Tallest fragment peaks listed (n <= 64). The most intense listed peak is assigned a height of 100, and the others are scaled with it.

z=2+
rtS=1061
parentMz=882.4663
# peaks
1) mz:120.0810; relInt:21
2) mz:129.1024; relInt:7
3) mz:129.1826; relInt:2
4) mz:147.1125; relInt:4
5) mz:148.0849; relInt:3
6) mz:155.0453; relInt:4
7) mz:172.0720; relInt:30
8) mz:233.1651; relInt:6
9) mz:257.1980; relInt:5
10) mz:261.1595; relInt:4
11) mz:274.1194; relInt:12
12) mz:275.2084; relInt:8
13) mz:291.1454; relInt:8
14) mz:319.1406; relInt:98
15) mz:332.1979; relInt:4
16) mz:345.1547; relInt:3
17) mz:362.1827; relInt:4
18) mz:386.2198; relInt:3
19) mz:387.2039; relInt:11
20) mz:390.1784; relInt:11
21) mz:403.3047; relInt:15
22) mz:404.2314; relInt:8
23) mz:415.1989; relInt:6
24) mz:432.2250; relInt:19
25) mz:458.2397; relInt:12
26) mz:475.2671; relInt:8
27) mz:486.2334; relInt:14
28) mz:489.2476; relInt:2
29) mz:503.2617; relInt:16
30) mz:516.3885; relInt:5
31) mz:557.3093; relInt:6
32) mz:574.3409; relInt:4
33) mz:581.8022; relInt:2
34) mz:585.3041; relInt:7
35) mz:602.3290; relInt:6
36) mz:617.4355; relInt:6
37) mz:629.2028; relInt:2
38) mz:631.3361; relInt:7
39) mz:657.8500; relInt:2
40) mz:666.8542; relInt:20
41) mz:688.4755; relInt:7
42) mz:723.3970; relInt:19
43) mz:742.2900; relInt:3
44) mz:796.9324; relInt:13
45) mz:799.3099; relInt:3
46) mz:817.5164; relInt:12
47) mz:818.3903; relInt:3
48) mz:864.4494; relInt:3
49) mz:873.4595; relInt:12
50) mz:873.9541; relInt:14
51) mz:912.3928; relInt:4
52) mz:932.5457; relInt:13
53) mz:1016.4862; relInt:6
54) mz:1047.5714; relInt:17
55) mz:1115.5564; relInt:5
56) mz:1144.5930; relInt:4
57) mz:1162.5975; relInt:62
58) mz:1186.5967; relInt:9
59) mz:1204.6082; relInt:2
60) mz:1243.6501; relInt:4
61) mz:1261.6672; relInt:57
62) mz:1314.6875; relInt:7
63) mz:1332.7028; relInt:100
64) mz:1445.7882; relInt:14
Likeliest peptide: GNFIAVDDDEATIKKK, confident
Modified residues: none; Theoretical neutral mass: 1762.9101 Da; Mass error: +4.5 ppm; Bond coverage: 14 of 15; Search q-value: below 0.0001; Protein match: Tyrosine--tRNA ligase (tyrS, Q6M0K7); Taxon: Methanococcus maripaludis
Fragment matches: 1332.7028 is y12, 319.1406 is b3, 1162.5975 is y10, 1261.6672 is y11, 172.0720 is b2, 120.0810 is immonium F, 666.8542 is y12++, 723.3970 is y13++, 432.2250 is b4, 1047.5714 is y9, 503.2617 is b5, 403.3047 is y3, 1445.7882 is y13, 486.2334 is b5-NH3, 873.9541 is prec-NH3++, 796.9324 is y14++, 932.5457 is y8, 817.5164 is y7, 873.4595 is prec-H2O++, 475.2671 is a5, 291.1454 is a3, 275.2084 is y2, 404.2314 is a4, 688.4755 is y6, 631.3361 is y11++, 129.1024 is y1-H2O, 585.3041 is b6-NH3, 1314.6875 is y12-H2O, 602.3290 is b6, 233.1651 is FI-CO internal, 617.4355 is y5, 415.1989 is b4-NH3, 516.3885 is y4, 257.1980 is y2-H2O, 261.1595 is FI internal, 332.1979 is FIA internal, 1144.5930 is y10-H2O, 155.0453 is b2-NH3, 1243.6501 is y11-H2O, 147.1125 is y1, 581.8022 is y10++, 657.8500 is y12-H2O++

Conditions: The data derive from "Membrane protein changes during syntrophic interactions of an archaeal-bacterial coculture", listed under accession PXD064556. Organisms in this study: Nitratidesulfovibrio vulgaris str. Hildenborough and Methanococcus maripaludis S2. Conditions of this sample: treatment: monoculture; material: whole cells; medium: CCMA medium, anaerobic, 37 °C; time: stationary phase. The digestion used trypsin. The mass spectrometer used was Orbitrap Exploris 480, with HCD as the fragmentation method.